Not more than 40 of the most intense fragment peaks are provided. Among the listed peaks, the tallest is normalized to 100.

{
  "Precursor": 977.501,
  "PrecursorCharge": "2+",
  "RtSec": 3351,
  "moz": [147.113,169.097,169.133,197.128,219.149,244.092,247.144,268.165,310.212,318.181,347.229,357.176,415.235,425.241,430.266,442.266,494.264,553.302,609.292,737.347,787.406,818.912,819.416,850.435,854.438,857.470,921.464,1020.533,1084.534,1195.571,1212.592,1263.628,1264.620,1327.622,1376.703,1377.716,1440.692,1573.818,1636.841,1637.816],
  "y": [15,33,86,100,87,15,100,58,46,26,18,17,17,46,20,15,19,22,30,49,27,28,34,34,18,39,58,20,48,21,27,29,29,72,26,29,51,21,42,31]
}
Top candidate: FVAPVIDQYALQDM(ox)TVK
P(correct): 0.99
Alternative assignments: none found
Mods: oxidation on M14 | Chemical formula: C89H140N20O27S | Monoisotopic mass: 1952.9918 Da | Cleavages seen: 14 of 16 | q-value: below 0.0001
Interpreted peaks: 147.113: y1, 169.097: int(AP), 169.133: int(PV-CO), 197.128: int(PV), 219.149: a2, 244.092: int(DQ), 247.144: b2, 268.165: int(VAP), 310.212: int(PVI), 318.181: b3, 347.229: y3, 357.176: int(IDQ), 415.235: b4, 425.241: int(PVID), 430.266: y4-CH4SO, 494.264: y4, 553.302: int(PVIDQ), 609.292: y5, 737.347: y6, 818.912: y14++, 819.416: y14++ M+1, 850.435: y7, 854.438: y15++, 857.470: y8-CH4SO, 921.464: y8, 1020.533: y9-CH4SO, 1084.534: y9, 1195.571: y10-NH3, 1212.592: y10, 1263.628: y11-CH4SO, 1327.622: y11, 1376.703: y12-CH4SO, 1377.716: y12-CH4SO M+1, 1440.692: y12

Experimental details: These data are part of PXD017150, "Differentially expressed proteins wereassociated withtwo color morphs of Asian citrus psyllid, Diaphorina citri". Taxon: Diaphorina citri. The proteins had been digested by trypsin. The measurements were made on Q Exactive.